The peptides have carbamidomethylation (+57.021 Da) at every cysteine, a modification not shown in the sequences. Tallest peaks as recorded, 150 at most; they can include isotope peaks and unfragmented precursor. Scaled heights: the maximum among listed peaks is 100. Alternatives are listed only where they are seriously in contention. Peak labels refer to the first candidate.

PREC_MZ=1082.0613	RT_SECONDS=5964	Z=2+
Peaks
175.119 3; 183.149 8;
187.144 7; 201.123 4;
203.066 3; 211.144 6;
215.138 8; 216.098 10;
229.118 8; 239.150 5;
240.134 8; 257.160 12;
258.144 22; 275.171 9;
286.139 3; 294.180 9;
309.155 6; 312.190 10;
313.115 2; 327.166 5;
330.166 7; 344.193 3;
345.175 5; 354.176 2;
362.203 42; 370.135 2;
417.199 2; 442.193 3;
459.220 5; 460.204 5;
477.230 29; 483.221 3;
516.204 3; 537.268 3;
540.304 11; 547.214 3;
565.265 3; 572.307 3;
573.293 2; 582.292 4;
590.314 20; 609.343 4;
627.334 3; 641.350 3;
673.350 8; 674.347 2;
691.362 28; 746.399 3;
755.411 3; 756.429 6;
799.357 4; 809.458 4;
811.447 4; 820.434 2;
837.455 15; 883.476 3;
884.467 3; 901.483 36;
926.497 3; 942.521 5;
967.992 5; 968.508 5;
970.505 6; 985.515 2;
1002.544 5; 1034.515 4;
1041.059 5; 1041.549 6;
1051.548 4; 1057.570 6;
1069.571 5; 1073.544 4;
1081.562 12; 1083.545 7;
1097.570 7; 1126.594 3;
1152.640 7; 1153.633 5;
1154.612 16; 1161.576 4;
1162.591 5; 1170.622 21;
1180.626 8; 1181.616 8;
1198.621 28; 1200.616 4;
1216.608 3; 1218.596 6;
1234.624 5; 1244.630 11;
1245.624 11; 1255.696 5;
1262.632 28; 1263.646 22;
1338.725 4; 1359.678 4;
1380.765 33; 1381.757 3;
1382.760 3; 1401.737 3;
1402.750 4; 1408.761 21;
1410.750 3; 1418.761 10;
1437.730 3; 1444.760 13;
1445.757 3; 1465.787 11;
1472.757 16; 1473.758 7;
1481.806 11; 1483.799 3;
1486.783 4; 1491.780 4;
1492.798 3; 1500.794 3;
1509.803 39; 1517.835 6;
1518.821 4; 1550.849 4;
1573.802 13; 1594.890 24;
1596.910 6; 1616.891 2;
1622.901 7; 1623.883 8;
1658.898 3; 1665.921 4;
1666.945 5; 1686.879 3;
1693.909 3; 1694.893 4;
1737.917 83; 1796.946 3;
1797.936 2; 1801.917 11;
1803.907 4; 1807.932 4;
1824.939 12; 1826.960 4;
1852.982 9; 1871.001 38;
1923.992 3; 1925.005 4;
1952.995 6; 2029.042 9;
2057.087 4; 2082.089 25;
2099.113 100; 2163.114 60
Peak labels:
a2: 201.123
b2: 229.118
y2-H2O: 257.160
a3: 258.144
y2: 275.171
b3: 286.139
int TPI-H2O: 294.180
int TPI: 312.190
int TLD: 330.166
y3-H2O: 344.193
y3-NH3: 345.175
y3: 362.203
int TLDS: 417.199
y4-H2O: 459.220
y4-NH3: 460.204
y4: 477.230
b5-CH4SO: 483.221
int PITLD: 540.304
b5: 547.214
y5-H2O: 572.307
y5-NH3: 573.293
b6-CH4SO: 582.292
y5: 590.314
int PITLDS: 627.334
y6-H2O: 673.350
y6-H2O M+1: 674.347
y6: 691.362
b8-CH4SO: 837.455
y8-NH3: 884.467
y9-NH3: 985.515
y9: 1002.544
parent-NH3(2+): 1073.544
b10-CH4SO: 1097.570
b10: 1161.576
b11-CH4SO: 1198.621
b12: 1359.678
y12-NH3: 1401.737
y12-NH3 M+1: 1402.750
b13-CH4SO: 1408.761
y12: 1418.761
a13: 1444.760
a13 M+1: 1445.757
b13: 1472.757
b13 M+1: 1473.758
y13-NH3: 1500.794
b14-CH4SO: 1509.803
y13: 1517.835
b14: 1573.802
y14: 1616.891
a15: 1658.898
b15: 1686.879
b16-CH4SO: 1737.917
b16: 1801.917
b17-CH4SO: 1824.939
y17-CH4SO: 1871.001
b18-CH4SO: 1952.995
parent: 2163.114
First choice: LDGNM[+15.9949]VVRPYTPITLDSQK
Match confidence: secure
Molecular formula: C94H155N25O31S
Precursor mass error: +1.8 ppm
Intensity explained: 49%
Bond coverage: 12 of 18
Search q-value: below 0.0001
From protein: NADH-cytochrome b5 reductase (G4LXR9)
Order taken from the database: L1-D2, N4-M5, R8-Y10, T11-P12, Q18-K19

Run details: Species sampled: Schistosoma mansoni. The sample: material: male head; time: adult, 45 days after mouse infection; sex: male. Digestion: trypsin.